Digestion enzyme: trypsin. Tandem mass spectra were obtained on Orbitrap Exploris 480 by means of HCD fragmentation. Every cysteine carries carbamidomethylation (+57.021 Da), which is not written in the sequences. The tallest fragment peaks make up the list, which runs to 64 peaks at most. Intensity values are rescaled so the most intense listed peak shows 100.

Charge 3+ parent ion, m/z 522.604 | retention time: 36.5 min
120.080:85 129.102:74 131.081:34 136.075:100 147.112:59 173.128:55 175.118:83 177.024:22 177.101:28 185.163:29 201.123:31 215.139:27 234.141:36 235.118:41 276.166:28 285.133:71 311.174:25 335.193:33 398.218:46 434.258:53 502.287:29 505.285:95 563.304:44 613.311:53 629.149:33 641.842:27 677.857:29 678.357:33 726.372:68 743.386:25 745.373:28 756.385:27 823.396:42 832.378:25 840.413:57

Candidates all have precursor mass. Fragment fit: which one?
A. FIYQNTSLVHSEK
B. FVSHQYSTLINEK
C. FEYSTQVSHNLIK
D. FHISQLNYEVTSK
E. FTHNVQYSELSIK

Answer: D
The number of matched b and y ions is 1 for A, 1 for B, 1 for C, 10 for D and 1 for E.

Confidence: 99%
Fragment assignments:
120.080 → imm(F)
129.102 → y1-H2O
136.075 → imm(Y)
147.112 → y1
173.128 → internal IS-CO
201.123 → internal IS
234.141 → y2
285.133 → b2
335.193 → y3
398.218 → b3
434.258 → y4
563.304 → y5
613.311 → b5
726.372 → y6
823.396 → b7-NH3
840.413 → y7